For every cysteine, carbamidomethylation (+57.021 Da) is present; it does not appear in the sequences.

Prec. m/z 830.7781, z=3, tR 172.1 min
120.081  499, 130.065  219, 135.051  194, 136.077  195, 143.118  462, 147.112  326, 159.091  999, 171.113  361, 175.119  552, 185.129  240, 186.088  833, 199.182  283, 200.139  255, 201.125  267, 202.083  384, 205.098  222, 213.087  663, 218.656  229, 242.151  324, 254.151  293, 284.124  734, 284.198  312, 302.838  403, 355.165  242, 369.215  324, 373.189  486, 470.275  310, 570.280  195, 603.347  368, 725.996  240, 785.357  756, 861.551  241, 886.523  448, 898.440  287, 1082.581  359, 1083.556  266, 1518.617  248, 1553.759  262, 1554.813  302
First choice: GIIWPDAIAPFQVAILPMNMHR
Estimated probability: 90%
Mods: none
Chemical formula: C116H180N30O27S2
Share of listed intensity explained: 39%
Bond coverage: 6 of 21
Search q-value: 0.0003
Precursor neutral mass: 2489.312 Da
Residues whose order the peaks leave open: G1-I2, P5-I15, P17-H21
Fragment ions: 175.119 -> y1, 785.357 -> y6, 898.440 -> y7, 171.113 -> b2, 284.198 -> b3, 470.275 -> b4, 143.118 -> a2, 284.124 -> int(PDA), 373.189 -> int(PFQ), 120.081 -> imm F, 159.091 -> imm W

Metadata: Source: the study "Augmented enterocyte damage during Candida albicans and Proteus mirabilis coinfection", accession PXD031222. The study's record names Candida albicans and Proteus mirabilis HI4320. Recorded for this sample: strain: HI4320; medium: KBM cell culture medium; treatment: none (unconditioned medium); time: 5 h. enzyme=trypsin. The peptides were measured on Q Exactive HF.